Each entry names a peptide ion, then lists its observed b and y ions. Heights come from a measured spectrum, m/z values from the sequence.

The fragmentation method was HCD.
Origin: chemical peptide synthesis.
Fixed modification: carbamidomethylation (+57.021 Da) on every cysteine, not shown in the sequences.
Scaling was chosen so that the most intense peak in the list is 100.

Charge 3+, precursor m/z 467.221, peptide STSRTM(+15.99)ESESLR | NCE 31
175.119 30 y1
189.087 13 b2
216.614 2 b4 2+
267.138 3 b5 2+
288.203 8 y2
296.158 3 y5 2+
340.655 3 b6 2+
375.235 62 y3
405.177 5 b7 2+
432.220 10 b4
448.693 2 b8 2+
504.278 65 y4
533.268 10 b5
562.772 25 y9 2+
591.310 70 y5
606.288 70 y10 2+
656.812 100 y11 2+
680.303 13 b6
720.352 28 y6
809.346 9 b7
867.388 3 y7
896.378 3 b8
968.435 2 y8

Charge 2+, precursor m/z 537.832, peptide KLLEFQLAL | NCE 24
132.102 42 y1
203.139 44 y2
242.186 2 b2
316.223 7 y3
355.270 6 b3
380.224 31 b6 2+
436.766 38 b7 2+
444.282 4 y4
472.284 28 b8 2+
484.313 10 b4
591.350 4 y5
631.381 9 b5
720.393 2 y6
759.440 61 b6
872.524 100 b7
943.561 71 b8

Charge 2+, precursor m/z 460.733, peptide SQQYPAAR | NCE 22
175.119 3 y1
207.627 2 y4 2+
216.098 61 b2
344.156 17 b3
353.188 3 y6 2+
414.246 60 y4
417.217 4 y7 2+
507.220 10 b4
577.309 55 y5
705.368 100 y6

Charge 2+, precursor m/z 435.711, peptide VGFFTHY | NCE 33
157.097 18 b2
182.081 14 y1
319.140 100 y2
357.666 3 y5 2+
420.188 40 y3
567.256 26 y4
714.325 12 y5
771.346 42 y6

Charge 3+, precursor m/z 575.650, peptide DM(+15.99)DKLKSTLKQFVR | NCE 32
175.119 51 y1
263.070 19 b2
274.187 7 y2
339.208 23 y5 2+
378.097 7 b3
395.750 9 y6 2+
421.256 30 y3
446.274 7 y7 2+
489.790 16 y8 2+
506.192 5 b4
524.771 5 b9 2+
549.314 100 y4
553.838 19 y9 2+
588.818 14 b10 2+
610.380 26 y10 2+
652.848 7 b11 2+
674.427 33 y11 2+
677.409 56 y5
726.382 9 b12 2+
731.941 53 y12 2+
747.371 5 b6
775.916 5 b13 2+
790.493 9 y6
891.541 9 y7
978.573 12 y8

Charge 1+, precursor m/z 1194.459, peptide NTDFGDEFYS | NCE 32
216.098 100 b2
269.113 12 y2
331.125 53 b3
478.193 14 b4
535.215 13 b5
650.242 14 b6
779.284 20 b7
926.353 6 b8

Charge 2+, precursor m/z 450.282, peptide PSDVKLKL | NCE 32
132.102 35 y1
185.092 35 b2
260.197 37 y2
300.119 43 b3
358.239 3 y6 2+
373.281 14 y3
384.734 38 b7 2+
399.187 28 b4
401.755 8 y7 2+
501.376 25 y4
527.282 14 b5
600.444 26 y5
640.366 21 b6
715.471 32 y6
802.503 100 y7

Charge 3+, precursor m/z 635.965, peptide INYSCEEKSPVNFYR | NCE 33
175.119 16 y1
228.134 52 b2
338.182 10 y2
391.198 5 b3
398.211 11 y6 2+
441.727 2 y7 2+
485.251 13 y3
505.775 5 y8 2+
570.296 4 y9 2+
599.294 38 y4
634.817 3 y10 2+
698.362 13 y5
714.832 33 y11 2+
758.348 58 y12 2+
795.415 100 y6
839.880 62 y13 2+
882.447 92 y7
896.345 1 b7
896.902 52 y14 2+
1010.542 30 y8
1111.472 2 b9
1139.584 21 y9
1268.627 12 y10
1428.658 6 y11
1515.690 5 y12

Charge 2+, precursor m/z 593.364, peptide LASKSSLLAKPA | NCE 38
185.128 8 b2
187.108 100 y2
272.160 2 b3
315.203 6 y3
386.240 1 y4
400.255 3 b4
487.287 4 b5
574.320 5 b6
687.404 11 b7
786.472 2 y8
800.488 4 b8
871.525 4 b9

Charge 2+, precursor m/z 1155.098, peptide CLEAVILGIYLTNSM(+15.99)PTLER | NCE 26
175.119 15 y1
274.122 5 b2
304.162 19 y2
403.165 24 b3
417.246 5 y3
474.202 44 b4
573.270 71 b5
615.346 93 y5
686.354 95 b6
762.381 23 y6
799.438 63 b7
849.413 35 y7
856.460 62 b8
963.456 40 y8
969.544 67 b9
1064.504 75 y9
1132.607 44 b10
1177.588 54 y10
1245.691 19 b11
1340.651 100 y11
1346.739 5 b12
1453.736 27 y12
1510.757 89 y13
1623.841 30 y14
1694.849 3 b15
1736.925 10 y15

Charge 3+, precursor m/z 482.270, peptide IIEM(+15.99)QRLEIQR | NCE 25
227.175 8 b2
416.262 1 y3
471.778 2 y7 2+
545.304 7 y4
609.817 100 y9 2+
666.359 41 y10 2+

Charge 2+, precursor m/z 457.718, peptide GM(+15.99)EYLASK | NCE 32
147.113 30 y1
205.064 42 b2
234.145 67 y2
305.182 74 y3
334.107 15 b3
418.266 47 y4
429.207 5 y7 2+
497.170 3 b4
581.329 46 y5
710.372 100 y6